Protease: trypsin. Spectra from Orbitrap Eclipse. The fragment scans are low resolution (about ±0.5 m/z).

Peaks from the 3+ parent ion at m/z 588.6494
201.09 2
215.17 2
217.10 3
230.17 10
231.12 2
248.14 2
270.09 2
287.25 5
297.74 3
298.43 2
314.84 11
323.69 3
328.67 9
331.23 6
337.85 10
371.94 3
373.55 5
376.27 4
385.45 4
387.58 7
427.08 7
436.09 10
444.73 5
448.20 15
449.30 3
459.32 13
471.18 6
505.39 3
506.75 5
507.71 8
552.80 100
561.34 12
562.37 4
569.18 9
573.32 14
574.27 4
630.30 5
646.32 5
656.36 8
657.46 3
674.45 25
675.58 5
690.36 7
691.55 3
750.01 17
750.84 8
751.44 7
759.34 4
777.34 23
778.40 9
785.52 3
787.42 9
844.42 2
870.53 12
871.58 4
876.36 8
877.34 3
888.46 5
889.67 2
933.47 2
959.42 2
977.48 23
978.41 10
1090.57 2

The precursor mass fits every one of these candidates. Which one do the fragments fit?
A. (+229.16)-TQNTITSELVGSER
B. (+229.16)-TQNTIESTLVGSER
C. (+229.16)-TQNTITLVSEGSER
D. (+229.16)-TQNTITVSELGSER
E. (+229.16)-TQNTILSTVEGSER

Option D.

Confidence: 0.99
Interpreted peaks: b_2++ at 230.17 | b_1 at 331.23 | b_4++ at 337.85 | y_4 at 448.20 | y_4 iso1 at 449.30 | b_2 at 459.32 | y_5 at 561.34 | y_5 iso1 at 562.37 | b_3 at 573.32 | b_3 iso1 at 574.27 | a_4 at 646.32 | b_4-H2O at 656.36 | b_4-H2O iso1 at 657.46 | b_4 at 674.45 | b_4 iso1 at 675.58 | y_6 at 690.36 | y_6 iso1 at 691.55 | y_7 at 777.34 | y_7 iso1 at 778.40 | b_5 at 787.42 | b_6-H2O at 870.53 | b_6-H2O iso1 at 871.58 | y_8 at 876.36 | y_8 iso1 at 877.34 | b_6 at 888.46 | y_9 at 977.48 | y_9 iso1 at 978.41 | y_10 at 1090.57